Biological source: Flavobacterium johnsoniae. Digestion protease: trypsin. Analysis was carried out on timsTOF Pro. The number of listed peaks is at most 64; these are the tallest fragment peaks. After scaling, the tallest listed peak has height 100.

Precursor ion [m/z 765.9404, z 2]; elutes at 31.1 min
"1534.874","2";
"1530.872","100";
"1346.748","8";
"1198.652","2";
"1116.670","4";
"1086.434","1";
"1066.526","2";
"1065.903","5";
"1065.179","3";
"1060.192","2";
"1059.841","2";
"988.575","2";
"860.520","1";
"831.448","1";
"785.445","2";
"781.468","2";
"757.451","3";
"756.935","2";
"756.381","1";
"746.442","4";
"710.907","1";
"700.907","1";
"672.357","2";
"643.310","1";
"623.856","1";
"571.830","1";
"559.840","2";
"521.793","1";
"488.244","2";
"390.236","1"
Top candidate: LATEKEISAVVGVSK
Estimated probability: 99%
Lower-ranked matches: none
Molecular formula: C67H119N17O23; Theoretical neutral mass: 1529.8665 Da; Bonds covered: 8 of 14; Protein: UvrABC system protein C (uvrC, A5FM03); Position in protein: 572-586; Organism: Flavobacterium johnsoniae; Neutral mass: 1529.866 Da; Residues whose order the peaks leave open: L1-A2, T3-E4, S8-V10, V13-K15
Annotated peaks:
"1534.874","2" = ?;
"1530.872","100" = p;
"1346.748","8" = y13;
"1198.652","2" = b12;
"1116.670","4" = y11;
"1086.434","1" = ?;
"1066.526","2" = ?;
"1065.903","5" = ?;
"1065.179","3" = ?;
"1060.192","2" = ?;
"1059.841","2" = ?;
"988.575","2" = y10;
"860.520","1" = ?;
"831.448","1" = ?;
"785.445","2" = b7;
"781.468","2" = ?;
"757.451","3" = a7;
"756.935","2" = p-H2O++;
"756.381","1" = ?;
"746.442","4" = y8;
"710.907","1" = ?;
"700.907","1" = ?;
"672.357","2" = b6;
"643.310","1" = ?;
"623.856","1" = ?;
"571.830","1" = ?;
"559.840","2" = ?;
"521.793","1" = b10++;
"488.244","2" = ?;
"390.236","1" = y4